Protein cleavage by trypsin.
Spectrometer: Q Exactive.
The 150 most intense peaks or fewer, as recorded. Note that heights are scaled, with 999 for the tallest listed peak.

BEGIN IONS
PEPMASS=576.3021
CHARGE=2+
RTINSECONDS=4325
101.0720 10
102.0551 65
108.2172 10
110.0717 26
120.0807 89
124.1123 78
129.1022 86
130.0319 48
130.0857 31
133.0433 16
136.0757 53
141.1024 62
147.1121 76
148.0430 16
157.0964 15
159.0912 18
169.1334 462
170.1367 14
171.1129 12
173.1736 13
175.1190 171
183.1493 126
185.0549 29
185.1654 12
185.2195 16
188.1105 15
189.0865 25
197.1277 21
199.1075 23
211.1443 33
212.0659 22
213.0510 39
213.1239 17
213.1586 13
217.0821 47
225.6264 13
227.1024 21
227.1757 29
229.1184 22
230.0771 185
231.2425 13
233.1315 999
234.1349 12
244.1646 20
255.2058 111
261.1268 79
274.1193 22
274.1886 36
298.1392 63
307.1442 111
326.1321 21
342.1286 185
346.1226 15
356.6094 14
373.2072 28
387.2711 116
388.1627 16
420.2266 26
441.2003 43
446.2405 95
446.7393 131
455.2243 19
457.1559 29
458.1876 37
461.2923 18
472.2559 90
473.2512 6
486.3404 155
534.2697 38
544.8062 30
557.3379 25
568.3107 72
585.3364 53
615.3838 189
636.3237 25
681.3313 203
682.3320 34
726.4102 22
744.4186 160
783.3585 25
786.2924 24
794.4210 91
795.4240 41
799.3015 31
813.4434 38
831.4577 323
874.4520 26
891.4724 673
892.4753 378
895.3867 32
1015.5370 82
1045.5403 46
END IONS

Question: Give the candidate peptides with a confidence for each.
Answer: M[Oxidation]LPLFNLC[Carbamidomethyl]K, probability 0.99

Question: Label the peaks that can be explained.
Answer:
147.1121  y(1) +K
307.1442  y(2) +C[Carbamidomethyl]
420.2266  y(3) +L
534.2697  y(4) +N
681.3313  y(5) +F
794.4210  y(6) +L
891.4724  y(7) +P
446.2405  y(7)++
261.1268  b(2) +M[Oxidation]L
129.1022  y(1)-H2O
130.0857  y(1)-NH3
874.4520  y(7)-NH3
197.1277  b(2)-CH4SO
233.1315  a(2)
388.1627  int. NLC[Carbamidomethyl]
472.2559  int. PLFN
585.3364  int. PLFNL
120.0807  immonium F
133.0433  immonium C(cam)
234.1349  a(2) M+1
682.3320  y(5) M+1
795.4240  y(6) M+1
892.4753  y(7) M+1